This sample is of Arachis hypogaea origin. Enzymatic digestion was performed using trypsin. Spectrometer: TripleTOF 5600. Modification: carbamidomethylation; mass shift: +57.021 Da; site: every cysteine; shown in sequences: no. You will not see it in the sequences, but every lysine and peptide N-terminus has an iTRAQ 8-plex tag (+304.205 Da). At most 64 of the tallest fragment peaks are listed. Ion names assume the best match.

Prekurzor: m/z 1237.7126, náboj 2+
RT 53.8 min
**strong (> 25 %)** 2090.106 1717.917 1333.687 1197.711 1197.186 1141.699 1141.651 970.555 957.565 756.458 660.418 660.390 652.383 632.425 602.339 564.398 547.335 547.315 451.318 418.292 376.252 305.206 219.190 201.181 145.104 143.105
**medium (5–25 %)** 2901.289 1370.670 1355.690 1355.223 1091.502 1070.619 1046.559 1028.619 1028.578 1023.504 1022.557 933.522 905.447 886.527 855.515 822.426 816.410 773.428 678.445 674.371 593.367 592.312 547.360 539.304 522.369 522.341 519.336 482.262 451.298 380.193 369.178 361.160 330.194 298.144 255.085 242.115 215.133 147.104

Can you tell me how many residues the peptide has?
It has 17 residues.

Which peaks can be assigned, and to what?
- 451.318: y1 +K
- 756.458: y4 +YAA
- 855.515: y5 +V
- 970.555: y6 +D
- 1717.917: y13
- 418.292: b1 +I
- 547.335: b2 +E
- 660.418: b3 +L
- 886.527: b5 +PE
- 957.565: b6 +A
- 1028.578: b7 +A
- 1141.699: b8 +I
- 519.336: a2
- 632.425: a3
- 369.178: PEAA internal
- 482.262: PEAAI internal

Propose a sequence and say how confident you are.
IELPEAAITYVDVYAAK
Posterior probability: 99%

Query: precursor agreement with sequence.
Calculated m/z: 1237.7038; error: +7.1 ppm.

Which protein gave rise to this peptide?
GDSL esterase/lipase (Ahy_A10g050466, A0A445B9I7), residues 275 to 291; the same sequence is also encoded elsewhere (other genes: 1).

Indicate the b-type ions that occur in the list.
b1, b2, b3, b5, b6, b7 and b8.